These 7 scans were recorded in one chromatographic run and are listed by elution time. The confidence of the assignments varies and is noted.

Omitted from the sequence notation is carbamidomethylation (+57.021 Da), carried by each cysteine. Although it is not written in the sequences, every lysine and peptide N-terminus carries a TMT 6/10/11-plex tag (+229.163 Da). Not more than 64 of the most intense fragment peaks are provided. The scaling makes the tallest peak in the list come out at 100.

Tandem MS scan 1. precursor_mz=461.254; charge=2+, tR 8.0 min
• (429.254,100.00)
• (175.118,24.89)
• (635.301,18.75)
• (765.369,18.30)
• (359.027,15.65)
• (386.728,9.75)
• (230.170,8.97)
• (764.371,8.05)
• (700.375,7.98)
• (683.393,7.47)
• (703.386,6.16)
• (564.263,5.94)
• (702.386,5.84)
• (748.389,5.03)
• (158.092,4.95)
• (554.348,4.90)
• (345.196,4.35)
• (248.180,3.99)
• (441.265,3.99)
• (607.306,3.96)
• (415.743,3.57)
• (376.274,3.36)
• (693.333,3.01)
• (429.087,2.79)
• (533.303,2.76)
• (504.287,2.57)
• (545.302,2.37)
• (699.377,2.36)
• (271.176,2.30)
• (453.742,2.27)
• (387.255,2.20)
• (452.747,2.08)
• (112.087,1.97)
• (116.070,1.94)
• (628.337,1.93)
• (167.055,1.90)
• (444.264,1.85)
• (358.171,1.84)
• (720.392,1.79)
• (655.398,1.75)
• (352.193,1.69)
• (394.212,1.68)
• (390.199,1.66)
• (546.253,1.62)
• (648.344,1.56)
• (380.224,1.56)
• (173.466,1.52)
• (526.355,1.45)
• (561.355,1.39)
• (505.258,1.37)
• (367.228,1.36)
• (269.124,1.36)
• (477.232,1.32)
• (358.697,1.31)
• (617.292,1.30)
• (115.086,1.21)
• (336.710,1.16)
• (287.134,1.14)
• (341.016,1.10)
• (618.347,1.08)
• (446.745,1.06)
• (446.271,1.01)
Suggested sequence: no confident match

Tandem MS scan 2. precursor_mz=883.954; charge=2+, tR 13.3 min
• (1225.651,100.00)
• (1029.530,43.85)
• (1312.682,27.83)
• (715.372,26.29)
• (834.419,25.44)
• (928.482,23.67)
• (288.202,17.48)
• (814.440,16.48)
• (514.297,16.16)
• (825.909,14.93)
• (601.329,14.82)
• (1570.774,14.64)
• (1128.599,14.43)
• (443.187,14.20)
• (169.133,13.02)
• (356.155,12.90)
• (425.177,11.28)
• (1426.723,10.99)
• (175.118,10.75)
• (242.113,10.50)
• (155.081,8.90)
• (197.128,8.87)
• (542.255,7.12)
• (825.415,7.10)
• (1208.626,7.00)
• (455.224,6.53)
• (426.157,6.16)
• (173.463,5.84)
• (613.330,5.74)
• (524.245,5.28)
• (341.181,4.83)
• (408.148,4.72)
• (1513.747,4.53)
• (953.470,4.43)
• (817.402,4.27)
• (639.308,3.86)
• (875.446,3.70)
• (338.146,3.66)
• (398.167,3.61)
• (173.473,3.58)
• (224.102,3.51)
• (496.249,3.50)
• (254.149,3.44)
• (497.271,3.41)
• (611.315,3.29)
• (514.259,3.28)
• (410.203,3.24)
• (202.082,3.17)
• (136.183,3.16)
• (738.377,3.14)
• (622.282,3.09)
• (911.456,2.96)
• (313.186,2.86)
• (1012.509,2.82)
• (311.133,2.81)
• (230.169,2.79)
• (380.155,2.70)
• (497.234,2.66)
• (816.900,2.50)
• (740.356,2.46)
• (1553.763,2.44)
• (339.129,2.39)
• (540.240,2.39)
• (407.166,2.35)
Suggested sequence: unassigned

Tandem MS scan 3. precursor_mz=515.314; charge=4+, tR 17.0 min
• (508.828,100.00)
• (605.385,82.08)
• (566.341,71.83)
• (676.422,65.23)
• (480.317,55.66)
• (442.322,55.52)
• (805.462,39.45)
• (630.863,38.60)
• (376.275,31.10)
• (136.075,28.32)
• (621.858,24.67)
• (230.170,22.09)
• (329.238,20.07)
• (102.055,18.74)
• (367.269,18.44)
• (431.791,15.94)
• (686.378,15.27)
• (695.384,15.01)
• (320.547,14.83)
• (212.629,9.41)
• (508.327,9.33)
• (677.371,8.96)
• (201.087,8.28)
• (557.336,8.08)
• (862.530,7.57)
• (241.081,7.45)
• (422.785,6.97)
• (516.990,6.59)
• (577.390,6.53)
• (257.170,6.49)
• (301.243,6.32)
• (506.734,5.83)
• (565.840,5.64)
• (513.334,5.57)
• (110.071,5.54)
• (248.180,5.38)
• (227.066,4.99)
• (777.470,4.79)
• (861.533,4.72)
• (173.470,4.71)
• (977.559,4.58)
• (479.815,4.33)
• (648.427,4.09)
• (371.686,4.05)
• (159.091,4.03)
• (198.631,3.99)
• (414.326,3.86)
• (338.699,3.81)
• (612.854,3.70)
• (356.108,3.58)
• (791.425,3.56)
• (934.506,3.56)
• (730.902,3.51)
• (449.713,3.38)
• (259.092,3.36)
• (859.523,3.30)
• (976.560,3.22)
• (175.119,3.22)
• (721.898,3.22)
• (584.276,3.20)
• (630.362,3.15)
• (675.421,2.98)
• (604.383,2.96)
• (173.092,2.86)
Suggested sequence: no peptide assigned

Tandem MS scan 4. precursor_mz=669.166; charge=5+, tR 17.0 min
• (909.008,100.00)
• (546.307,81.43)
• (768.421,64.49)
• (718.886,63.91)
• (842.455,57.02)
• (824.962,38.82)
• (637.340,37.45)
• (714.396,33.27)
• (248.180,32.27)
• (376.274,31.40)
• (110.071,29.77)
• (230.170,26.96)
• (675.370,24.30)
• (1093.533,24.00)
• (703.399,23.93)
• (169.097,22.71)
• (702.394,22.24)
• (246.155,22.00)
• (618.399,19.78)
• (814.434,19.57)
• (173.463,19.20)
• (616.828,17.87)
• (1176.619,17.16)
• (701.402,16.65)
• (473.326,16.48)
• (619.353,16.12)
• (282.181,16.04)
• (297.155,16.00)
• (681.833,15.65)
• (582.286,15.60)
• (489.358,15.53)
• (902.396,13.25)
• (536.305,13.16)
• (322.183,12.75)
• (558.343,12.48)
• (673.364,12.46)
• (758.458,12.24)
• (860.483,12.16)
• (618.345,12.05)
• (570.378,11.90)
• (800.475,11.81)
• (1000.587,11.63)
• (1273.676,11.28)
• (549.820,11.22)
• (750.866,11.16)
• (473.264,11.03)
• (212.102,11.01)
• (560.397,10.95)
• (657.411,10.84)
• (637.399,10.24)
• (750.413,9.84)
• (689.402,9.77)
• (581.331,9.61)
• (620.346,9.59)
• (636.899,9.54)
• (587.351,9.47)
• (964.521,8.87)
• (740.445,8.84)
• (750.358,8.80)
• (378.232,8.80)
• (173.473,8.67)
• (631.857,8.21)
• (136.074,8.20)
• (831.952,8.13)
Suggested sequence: unknown

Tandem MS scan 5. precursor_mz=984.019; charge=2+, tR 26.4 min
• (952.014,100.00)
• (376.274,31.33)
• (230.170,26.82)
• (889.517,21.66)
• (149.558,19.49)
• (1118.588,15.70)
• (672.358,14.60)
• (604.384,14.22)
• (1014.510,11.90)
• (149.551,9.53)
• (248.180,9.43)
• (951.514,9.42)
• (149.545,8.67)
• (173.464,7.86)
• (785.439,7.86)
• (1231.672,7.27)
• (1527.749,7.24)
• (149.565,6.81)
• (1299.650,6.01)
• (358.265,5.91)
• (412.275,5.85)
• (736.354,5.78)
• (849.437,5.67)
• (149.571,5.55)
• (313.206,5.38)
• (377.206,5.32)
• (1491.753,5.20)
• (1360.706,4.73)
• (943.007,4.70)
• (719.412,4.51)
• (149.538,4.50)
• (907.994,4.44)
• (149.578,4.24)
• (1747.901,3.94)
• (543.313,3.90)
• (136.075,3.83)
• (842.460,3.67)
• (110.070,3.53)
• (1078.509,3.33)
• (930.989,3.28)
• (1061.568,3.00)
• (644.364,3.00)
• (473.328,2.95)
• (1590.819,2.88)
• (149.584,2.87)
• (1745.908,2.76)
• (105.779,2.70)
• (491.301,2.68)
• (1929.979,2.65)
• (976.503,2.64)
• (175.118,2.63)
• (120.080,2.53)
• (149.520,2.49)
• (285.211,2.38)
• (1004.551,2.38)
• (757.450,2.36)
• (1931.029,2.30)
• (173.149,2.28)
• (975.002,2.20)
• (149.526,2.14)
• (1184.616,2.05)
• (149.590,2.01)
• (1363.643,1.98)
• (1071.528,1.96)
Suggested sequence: unidentified

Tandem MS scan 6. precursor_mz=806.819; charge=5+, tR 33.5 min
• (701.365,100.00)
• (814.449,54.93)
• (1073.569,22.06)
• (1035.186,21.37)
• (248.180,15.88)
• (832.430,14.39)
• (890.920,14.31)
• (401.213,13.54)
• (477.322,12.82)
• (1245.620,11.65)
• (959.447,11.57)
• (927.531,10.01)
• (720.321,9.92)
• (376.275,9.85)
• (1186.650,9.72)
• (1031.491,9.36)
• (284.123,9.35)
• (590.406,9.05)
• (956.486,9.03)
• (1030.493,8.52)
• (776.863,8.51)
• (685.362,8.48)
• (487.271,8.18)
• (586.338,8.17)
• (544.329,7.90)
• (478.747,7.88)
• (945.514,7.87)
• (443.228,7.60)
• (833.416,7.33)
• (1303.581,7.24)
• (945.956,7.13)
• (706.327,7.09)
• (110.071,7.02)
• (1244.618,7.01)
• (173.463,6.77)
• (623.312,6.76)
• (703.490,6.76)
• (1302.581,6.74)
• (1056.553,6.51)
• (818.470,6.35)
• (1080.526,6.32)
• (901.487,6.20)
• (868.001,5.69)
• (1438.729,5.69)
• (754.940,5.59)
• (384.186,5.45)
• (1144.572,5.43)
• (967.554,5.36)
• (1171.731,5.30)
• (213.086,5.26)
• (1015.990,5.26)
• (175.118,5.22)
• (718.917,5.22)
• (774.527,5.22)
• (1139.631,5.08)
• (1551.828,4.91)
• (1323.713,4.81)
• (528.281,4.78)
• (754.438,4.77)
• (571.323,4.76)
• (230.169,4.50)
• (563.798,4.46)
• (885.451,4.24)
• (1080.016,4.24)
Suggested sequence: unknown
Several fragments fit a peptide of similar m/z: AQEEEVDLTPDALALLTK [z=3] - 376.275: y1, 477.322: y2, 590.406: y3, 703.490: y4, 774.527: y5, 1030.493: b7, 1244.618: b9

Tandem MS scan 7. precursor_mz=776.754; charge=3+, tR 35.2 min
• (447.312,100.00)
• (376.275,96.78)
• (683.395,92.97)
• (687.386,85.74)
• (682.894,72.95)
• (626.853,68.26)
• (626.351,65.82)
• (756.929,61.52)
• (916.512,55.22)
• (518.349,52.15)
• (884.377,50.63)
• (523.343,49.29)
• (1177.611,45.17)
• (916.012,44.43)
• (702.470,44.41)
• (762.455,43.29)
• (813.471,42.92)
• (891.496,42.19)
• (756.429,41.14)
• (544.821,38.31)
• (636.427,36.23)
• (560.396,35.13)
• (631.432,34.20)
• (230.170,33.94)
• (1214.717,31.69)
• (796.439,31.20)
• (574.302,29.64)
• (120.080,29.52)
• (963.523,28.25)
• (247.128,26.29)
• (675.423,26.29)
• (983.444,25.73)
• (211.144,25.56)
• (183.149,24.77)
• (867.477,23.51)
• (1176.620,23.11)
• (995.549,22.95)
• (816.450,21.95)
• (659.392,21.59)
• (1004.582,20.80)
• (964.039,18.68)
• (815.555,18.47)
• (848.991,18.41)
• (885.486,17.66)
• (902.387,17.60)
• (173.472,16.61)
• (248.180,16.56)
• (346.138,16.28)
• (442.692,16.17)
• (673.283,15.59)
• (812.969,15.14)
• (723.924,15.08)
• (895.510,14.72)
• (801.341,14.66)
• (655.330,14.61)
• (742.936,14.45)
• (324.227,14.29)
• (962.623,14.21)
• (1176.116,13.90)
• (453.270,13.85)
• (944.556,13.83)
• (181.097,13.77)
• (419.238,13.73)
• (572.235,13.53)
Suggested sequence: VPSPADVVSSSEGILLEPFR
Estimated probability: 0.50
Next best: GSGRNVGGGSGNNPLQRDK [0.05]
Another sequence also explains some of the peaks.
Fragment ions for the first candidate: 120.080: F immonium, 230.170: intact tag, 419.238: y3, 756.429: y6-H2O, 796.439: b6, 895.510: b7, 944.556: y8
Looks chimeric with: DKDTAVYLFLAIAAK [z=3] - 376.275: y1, 447.312: y2, 518.349: y3, 631.432: y4, 702.470: y5, 815.555: y6, 962.623: y7

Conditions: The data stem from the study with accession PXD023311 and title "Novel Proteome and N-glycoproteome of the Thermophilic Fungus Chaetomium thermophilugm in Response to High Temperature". The sample under study is from Thermochaetoides thermophila. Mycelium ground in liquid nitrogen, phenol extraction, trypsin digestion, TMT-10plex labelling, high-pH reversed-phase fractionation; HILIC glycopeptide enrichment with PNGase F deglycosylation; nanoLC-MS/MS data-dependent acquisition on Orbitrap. Experimental condition: strain: CGMCC 3.17990; material: mycelium; medium: CCM medium; time: 3 days growth; temperature: 30, 50 and 55 °C mixed in one TMT set; fraction: 9. Protein digestion was performed with trypsin. How were the spectra acquired? On Q Exactive Plus, using HCD.